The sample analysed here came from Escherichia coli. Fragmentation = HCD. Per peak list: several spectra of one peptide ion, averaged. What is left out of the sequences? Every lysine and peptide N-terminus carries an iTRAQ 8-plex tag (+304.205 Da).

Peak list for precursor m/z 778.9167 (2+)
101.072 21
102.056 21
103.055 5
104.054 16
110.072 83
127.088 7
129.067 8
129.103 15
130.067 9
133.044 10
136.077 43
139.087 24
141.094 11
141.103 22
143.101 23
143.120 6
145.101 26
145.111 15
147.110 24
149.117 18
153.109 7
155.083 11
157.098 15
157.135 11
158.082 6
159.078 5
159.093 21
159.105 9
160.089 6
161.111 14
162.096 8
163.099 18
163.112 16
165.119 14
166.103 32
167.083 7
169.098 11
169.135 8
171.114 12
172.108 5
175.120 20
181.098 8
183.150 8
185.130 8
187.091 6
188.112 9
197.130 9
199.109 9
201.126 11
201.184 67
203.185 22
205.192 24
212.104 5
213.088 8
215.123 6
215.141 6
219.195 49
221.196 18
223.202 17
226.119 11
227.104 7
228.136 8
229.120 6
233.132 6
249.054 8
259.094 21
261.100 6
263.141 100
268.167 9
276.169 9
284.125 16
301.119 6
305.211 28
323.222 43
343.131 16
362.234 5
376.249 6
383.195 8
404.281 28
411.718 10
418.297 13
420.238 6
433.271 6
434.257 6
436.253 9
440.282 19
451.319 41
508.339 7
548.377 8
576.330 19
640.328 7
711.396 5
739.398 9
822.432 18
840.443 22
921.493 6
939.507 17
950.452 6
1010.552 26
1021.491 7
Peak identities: 263.141: y2 | 404.281: b1 | 576.330: b3 | 739.398: b4 | 840.443: b5 | 939.507: b6 | 1010.552: b7 | 822.432: b5-H2O | 921.493: b6-H2O | 711.396: a4 | 136.077: Imm-Y | 305.211: cleaved tag
Proposed peptides:
  VGDYTVAIGNPF (0.99)
Elemental formula: C65[13C]7H109N16[15N]O21 | Cleavages seen: 7 of 11 | Source protein: Periplasmic serine endoprotease DegP (degP, P0C0V0) | Position in protein: 186-197 | Order not shown by the fragments: G2-D3, I8-N10, P11-F12